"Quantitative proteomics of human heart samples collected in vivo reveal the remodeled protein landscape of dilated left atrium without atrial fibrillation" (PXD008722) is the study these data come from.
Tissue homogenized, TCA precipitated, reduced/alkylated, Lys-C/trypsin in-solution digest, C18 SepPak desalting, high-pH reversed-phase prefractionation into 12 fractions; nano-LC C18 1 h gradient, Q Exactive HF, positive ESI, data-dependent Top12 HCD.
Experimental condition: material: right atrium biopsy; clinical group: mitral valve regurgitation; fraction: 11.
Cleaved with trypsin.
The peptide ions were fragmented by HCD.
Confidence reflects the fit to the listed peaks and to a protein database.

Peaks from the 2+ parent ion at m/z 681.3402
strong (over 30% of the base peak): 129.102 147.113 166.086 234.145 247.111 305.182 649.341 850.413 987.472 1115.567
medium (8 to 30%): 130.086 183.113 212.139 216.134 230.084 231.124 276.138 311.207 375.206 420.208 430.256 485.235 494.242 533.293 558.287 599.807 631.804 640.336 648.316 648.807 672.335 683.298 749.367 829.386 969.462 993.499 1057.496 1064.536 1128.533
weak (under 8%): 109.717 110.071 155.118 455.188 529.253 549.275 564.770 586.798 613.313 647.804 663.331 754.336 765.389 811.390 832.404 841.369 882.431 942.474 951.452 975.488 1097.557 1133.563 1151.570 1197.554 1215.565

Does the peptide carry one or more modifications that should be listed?
Yes. Present: oxidation on M2.

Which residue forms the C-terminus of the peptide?
Lysine (K)

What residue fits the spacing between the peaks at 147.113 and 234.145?
A residue mass of 87.032, that of serine (S), matches the observed gap of 87.032.

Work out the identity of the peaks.
147.113 y(1) +K, 234.145 y(2) +S, 305.182 y(3) +A, 420.208 y(4) +D, 533.293 y(5) +L, 648.316 y(6) +D, 749.367 y(7) +T, 850.413 y(8) +T, 987.472 y(9) +H, 494.242 y(9)^2, 1115.567 y(10) +K, 558.287 y(10)^2, 631.804 y(11)^2 +M(+15.99), 247.111 b(2) +VM(+15.99), 375.206 b(3) +K, 613.313 b(5) +HT, 829.386 b(7) +TD, 942.474 b(8) +L, 1057.496 b(9) +D, 529.253 b(9)^2, 1128.533 b(10) +A, 564.770 b(10)^2, 1215.565 b(11) +S, 129.102 y(1)-18, 130.086 y(1)-17, 216.134 y(2)-18, 832.404 y(8)-18, 969.462 y(9)-18, 485.235 y(9)-18^2, 1097.557 y(10)-18, 599.807 y(11)-64^2, 183.113 b(2)-64, 311.207 b(3)-64, 765.389 b(7)-64, 993.499 b(9)-64, 1064.536 b(10)-64, 1151.570 b(11)-64, 1197.554 b(11)-18, 649.341 precursor-64^2, 672.335 precursor-18^2, 276.138 internal-M(+15.99)K, 455.188 internal-HTTD, 110.071 Imm-H

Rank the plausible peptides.
VM(+15.99)KHTTDLDASK
Reliability: secure, 99%